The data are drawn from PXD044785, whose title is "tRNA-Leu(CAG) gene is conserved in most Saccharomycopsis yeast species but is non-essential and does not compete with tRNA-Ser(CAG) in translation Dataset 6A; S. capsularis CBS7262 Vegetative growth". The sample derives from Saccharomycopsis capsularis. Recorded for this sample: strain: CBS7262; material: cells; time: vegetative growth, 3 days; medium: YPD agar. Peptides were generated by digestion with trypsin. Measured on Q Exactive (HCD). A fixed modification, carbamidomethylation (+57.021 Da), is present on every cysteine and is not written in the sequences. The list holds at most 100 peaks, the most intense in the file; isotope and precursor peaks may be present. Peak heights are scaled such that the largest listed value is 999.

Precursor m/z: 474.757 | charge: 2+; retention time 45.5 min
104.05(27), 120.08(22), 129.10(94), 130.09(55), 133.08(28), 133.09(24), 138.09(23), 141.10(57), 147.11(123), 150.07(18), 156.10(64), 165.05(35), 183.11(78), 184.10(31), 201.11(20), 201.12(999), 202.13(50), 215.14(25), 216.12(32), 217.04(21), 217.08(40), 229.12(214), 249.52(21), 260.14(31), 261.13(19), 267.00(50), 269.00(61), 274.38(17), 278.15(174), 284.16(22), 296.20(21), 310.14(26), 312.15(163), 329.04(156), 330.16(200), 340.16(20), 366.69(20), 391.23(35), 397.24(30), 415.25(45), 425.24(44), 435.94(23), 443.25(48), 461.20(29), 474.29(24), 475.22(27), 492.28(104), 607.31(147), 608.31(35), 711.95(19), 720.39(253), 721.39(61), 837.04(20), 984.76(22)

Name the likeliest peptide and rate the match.
#1 DLIDTLMK (0.99)

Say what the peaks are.
y1 = 147.11 | y2 = 278.15 | y3 = 391.23 | y4 = 492.28 | y5 = 607.31 | y6 = 720.39 | b2 = 229.12 | y1-H2O = 129.10 | y1-NH3 = 130.09 | y2-H2O = 260.14 | y2-NH3 = 261.13 | a2 = 201.12 | TL internal = 215.14 | DT internal = 217.08 | IDT-H2O internal = 312.15 | IDT internal = 330.16 | LIDT internal = 443.25 | DTLM internal = 461.20 | immonium M = 104.05 | a2 iso1 = 202.13 | y5 iso1 = 608.31 | y6 iso1 = 721.39

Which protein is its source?
sterol 14alpha-demethylase (DASC09_039940, A0AAV5QPJ8, Saccharomycopsis crataegensis), residues 279 to 286.

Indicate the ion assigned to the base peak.
The peak at m/z 201.12 comes from a2, that is, the first 2 residues (DL), charge 1+, minus CO.

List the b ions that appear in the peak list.
b2.

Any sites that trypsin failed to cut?
No site was missed.